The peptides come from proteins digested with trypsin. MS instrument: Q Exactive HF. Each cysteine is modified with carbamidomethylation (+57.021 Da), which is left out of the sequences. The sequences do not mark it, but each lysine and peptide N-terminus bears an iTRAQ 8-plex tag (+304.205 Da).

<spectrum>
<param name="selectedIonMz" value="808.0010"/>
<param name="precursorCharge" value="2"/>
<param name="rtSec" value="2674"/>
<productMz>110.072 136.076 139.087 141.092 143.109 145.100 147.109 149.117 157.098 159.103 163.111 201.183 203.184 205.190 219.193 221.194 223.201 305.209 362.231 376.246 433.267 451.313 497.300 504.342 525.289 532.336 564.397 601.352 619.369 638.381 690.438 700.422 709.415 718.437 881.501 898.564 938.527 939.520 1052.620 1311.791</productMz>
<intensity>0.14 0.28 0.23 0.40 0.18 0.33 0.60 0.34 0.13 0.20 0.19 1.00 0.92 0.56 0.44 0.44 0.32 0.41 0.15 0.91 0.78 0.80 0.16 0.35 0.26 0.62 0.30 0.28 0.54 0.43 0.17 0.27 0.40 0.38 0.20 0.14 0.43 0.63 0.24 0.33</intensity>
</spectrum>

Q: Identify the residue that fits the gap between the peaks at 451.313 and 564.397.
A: The gap is 113.084, which matches leucine or isoleucine (L/I), residue mass 113.084.

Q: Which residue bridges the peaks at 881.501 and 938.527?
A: Gap: 57.026 | Match: glycine (G) | Residue mass: 57.021

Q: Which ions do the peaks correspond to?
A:
mz,ion
451.313,y1 +K
564.397,y2 +I
376.246,b1 +A
433.267,b2 +G
532.336,b3 +V
619.369,b4 +S
718.437,b5 +V
881.501,b6 +Y
938.527,b7 +G
601.352,b4-H2O
700.422,b5-H2O
504.342,a3
690.438,a5
136.076,Y immonium
305.209,tag ion

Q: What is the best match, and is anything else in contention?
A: AGVSVYGIIK - 0.99

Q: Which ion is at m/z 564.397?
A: The ion observed at m/z 564.397 is y2. It represents the last 2 residues (IK), charge 1+.

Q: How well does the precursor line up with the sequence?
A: Theoretical m/z = 808.0056, thus error = -5.7 ppm.

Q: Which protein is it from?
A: Carboxymethylenebutenolidase homolog (A0A8C2S4S6), residues 220 to 229; number of other genes with the same peptide: 5.